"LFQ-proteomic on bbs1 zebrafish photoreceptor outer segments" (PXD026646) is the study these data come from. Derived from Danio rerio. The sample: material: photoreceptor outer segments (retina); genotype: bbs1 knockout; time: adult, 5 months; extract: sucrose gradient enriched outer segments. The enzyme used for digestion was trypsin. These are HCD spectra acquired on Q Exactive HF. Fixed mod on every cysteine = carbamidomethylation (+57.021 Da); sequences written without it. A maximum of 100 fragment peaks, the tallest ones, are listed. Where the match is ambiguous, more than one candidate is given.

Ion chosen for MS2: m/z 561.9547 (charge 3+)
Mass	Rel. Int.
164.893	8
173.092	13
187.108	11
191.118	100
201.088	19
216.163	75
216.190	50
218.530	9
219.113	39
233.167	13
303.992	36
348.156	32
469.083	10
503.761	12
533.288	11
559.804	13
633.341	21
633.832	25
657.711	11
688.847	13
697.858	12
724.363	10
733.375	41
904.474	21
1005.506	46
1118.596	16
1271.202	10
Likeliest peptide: AFAEFLTEEIKEEK - near certain, 99%
Calculated monoisotopic mass: 1682.8403 Da | Precursor mass error: +1.2 ppm | Explained intensity: 60% | Backbone bonds with an ion: 7 of 13 | Protein match: Complement component 1 Q subcomponent-binding protein, mitochondrial (c1qbp, F1R3F7) | Organism: Danio rerio | Neutral mass: 1682.842 Da | Order not shown by the fragments: A1-F2, E8-I10, K11-K14
Ions assigned: int. AE-CO = 173.092 | a2 = 191.118 | int. AE = 201.088 | b2 = 219.113 | int. FAE = 348.156 | y4 = 533.288 | y9 2+ = 559.804 | y10 2+ = 633.341 | y11-H2O 2+ = 688.847 | y11 2+ = 697.858 | y12-H2O 2+ = 724.363 | y12 2+ = 733.375 | y7 = 904.474 | y8 = 1005.506 | y9 = 1118.596